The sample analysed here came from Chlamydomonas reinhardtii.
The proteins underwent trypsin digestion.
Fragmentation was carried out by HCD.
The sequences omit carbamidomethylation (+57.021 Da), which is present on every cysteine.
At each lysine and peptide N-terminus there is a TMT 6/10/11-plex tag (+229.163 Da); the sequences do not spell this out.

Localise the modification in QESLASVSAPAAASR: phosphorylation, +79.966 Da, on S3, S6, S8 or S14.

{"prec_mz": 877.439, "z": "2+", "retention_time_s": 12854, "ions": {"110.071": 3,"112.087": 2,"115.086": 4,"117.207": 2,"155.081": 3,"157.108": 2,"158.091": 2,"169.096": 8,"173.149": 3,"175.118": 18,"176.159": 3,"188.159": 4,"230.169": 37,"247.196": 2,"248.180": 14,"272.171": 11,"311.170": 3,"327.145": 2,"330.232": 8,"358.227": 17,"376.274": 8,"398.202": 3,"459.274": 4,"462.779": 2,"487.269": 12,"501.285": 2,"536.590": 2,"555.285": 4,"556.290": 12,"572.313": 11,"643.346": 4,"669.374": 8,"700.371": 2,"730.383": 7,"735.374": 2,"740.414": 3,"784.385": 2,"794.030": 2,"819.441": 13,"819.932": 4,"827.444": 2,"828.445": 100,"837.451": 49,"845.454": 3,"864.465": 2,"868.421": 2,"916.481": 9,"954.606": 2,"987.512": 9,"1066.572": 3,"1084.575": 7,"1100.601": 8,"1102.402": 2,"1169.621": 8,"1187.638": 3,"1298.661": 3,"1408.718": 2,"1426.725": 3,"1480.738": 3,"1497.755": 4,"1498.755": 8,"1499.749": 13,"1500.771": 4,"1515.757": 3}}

With the modification on S3 there is a fit to y10+ at 916.481, y11+ at 987.512 and y12+ at 1100.601; with it on S6 there is not. y10+ at 916.481, y11+ at 987.512 and y12+ at 1100.601: consistent with S3, not with S8. S3, not S14, is consistent with y6+ at 572.313, y10+ at 916.481 and y11+ at 987.512. Modified at S3: QES[+79.9663]LASVSAPAAASR.

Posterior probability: 99%
Peak labels:
828.445: precursor-H3PO4++
230.169: tag ion
175.118: y1+
358.227: b1+
487.269: b2+
556.290: b3-H3PO4+
572.313: y6+
916.481: y10+
987.512: y11+
1169.621: y13-H3PO4+
330.232: a1+
1100.601: y12+
669.374: b4-H3PO4+
169.096: int(AP)
730.383: y8+
1084.575: b9-H3PO4+
643.346: y7+
459.274: a2+
555.285: y6-NH3+
1298.661: y14-H3PO4+
398.202: int(PAAAS)
311.170: int(APAA)
740.414: b5-H3PO4+
158.091: y1-NH3+
157.108: y1-H2O+
827.444: b6-H3PO4+
868.421: precursor-H2O++
112.087: immonium R-NH3